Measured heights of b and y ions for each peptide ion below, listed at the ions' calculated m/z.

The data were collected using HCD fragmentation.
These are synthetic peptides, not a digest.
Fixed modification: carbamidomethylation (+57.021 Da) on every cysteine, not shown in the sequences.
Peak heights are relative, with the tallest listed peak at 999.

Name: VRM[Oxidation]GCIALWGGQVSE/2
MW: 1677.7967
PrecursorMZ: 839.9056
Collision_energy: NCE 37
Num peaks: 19
148.060 275 y1
235.092 668 y2
256.177 75 b2
334.161 94 y3
402.696 103 b7(2+)
459.238 79 b8(2+)
460.234 47 b4
552.278 90 b9(2+)
580.789 141 b10(2+)
609.300 34 b11(2+)
620.264 66 b5
733.348 136 b6
804.385 434 b7
917.470 999 b8
1103.549 197 b9
1160.570 55 b10
1217.592 100 b11
1219.578 31 y11
1345.650 76 b12

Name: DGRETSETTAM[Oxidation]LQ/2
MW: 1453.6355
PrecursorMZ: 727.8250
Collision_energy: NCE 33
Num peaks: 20
147.076 999 y1
260.160 806 y2
329.157 37 b3
388.164 36 b7(2+)
407.196 150 y3
438.688 44 b8(2+)
458.199 102 b4
478.233 32 y4
489.212 90 b9(2+)
524.731 93 b10(2+)
559.247 67 b5
579.281 13 y5
598.248 47 b11(2+)
646.279 64 b6
775.322 288 b7
876.369 178 b8
977.417 210 b9
1048.454 444 b10
1195.490 376 b11
1308.574 69 b12

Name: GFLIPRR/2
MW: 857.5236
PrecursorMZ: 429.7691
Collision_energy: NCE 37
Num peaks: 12
175.119 999 y1
205.097 787 b2
271.182 159 y4(2+)
318.181 368 b3
327.724 127 y5(2+)
331.220 26 y2
401.258 90 y6(2+)
428.273 713 y3
431.265 10 b4
541.357 176 y4
654.441 126 y5
684.419 21 b6

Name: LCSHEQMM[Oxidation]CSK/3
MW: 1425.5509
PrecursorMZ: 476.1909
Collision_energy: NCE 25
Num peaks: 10
147.113 36 y1
274.122 67 b2
394.175 48 y3
498.213 38 b4
533.709 70 y8(2+)
541.211 50 y4
577.225 400 y9(2+)
657.241 999 y10(2+)
672.251 39 y5
929.353 58 y7